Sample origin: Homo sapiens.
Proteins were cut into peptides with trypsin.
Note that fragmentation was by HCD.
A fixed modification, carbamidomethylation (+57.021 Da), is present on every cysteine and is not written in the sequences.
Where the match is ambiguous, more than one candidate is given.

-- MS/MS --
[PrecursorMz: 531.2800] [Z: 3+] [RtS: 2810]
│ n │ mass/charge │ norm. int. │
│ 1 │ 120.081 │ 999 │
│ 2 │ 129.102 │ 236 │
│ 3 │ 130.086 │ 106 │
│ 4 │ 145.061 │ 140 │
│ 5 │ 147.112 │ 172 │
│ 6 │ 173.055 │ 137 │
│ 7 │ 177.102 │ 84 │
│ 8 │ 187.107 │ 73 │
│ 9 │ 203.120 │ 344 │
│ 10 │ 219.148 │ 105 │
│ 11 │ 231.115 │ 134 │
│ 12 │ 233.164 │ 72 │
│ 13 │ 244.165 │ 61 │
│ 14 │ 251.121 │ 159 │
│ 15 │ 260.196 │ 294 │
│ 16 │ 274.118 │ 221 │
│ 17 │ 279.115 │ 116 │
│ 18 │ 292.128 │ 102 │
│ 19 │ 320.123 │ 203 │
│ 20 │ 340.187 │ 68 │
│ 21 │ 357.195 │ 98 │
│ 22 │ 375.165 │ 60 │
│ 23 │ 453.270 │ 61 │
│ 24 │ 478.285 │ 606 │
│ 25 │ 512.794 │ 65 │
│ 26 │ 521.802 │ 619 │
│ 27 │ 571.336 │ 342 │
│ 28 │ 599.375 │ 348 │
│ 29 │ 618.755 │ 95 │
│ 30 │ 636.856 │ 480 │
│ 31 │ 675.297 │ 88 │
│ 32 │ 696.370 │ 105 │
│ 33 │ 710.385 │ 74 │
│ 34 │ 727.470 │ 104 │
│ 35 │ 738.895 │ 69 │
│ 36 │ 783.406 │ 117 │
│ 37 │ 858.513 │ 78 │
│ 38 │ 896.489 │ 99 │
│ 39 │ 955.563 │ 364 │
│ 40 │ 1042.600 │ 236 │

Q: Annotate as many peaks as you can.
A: 147.112: y1 | 260.196: y2 | 599.375: y5 | 727.470: y6 | 858.513: y7 | 955.563: y8 | 478.285: y8^2 | 1042.600: y9 | 521.802: y9^2 | 571.336: y10^2 | 636.856: y11^2 | 710.385: y12^2 | 738.895: y13^2 | 173.055: b2 | 320.123: b3 | 129.102: y1-18 | 130.086: y1-17 | 512.794: y9-18^2 | 145.061: a2 | 292.128: a3 | 187.107: internal VS | 203.120: internal MV-28 | 231.115: internal MV | 251.121: internal FM-28 | 279.115: internal FM | 340.187: internal PLE | 357.195: internal PMK | 453.270: internal PLEI | 696.370: internal PMKPLE | 120.081: F immonium

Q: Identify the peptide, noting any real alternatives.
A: N[+0.9840]GFMVSPMKPLEIK
Match probability: 0.99
Other candidates: -